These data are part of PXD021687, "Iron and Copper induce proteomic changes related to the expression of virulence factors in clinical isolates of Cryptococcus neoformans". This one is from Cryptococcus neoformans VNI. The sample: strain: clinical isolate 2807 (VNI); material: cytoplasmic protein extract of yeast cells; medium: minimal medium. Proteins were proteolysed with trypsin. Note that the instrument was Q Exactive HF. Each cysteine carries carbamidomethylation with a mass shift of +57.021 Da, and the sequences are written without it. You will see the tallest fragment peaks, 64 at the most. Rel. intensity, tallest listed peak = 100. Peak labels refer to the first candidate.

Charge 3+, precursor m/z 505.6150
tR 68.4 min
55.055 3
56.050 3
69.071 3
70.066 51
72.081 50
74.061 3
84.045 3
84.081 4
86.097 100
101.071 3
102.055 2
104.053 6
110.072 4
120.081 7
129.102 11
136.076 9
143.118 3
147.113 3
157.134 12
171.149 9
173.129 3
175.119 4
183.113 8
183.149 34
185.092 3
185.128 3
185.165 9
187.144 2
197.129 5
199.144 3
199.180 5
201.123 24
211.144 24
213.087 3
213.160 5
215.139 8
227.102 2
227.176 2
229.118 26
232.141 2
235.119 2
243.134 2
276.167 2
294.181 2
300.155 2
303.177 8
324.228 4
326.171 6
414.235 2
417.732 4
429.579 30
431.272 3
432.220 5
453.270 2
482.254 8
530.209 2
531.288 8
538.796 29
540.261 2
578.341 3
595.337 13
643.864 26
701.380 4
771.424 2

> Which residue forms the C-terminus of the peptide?
R, that is, arginine.

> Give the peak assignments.
* 175.119 = y1 +R
* 232.141 = y2 +G
* 303.177 = y3 +A
* 431.272 = y4 +K
* 578.341 = y5 +F
* 417.732 = y7(2+) +QQ
* 482.254 = y8(2+) +E
* 538.796 = y9(2+) +L
* 595.337 = y10(2+) +L
* 643.864 = y11(2+) +P
* 429.579 = y11(3+)
* 701.380 = y12(2+) +D
* 229.118 = b2 +ID
* 326.171 = b3 +P
* 201.123 = a2
* 183.149 = int(PL-CO)
* 185.092 = int(DP-CO)
* 199.180 = int(LL-CO)
* 211.144 = int(PL)
* 213.087 = int(DP)
* 215.139 = int(LE-CO)
* 227.176 = int(LL)
* 243.134 = int(LE)
* 324.228 = int(PLL)
* 453.270 = int(PLLE)
* 70.066 = Imm-P
* 84.045 = Imm-E-H2O
* 84.081 = Imm-K-NH3
* 86.097 = Imm-L/I
* 101.071 = Imm-Q
* 102.055 = Imm-E
* 120.081 = Imm-F

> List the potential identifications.
IDPLLEQQFKAGR
Confidence: 0.99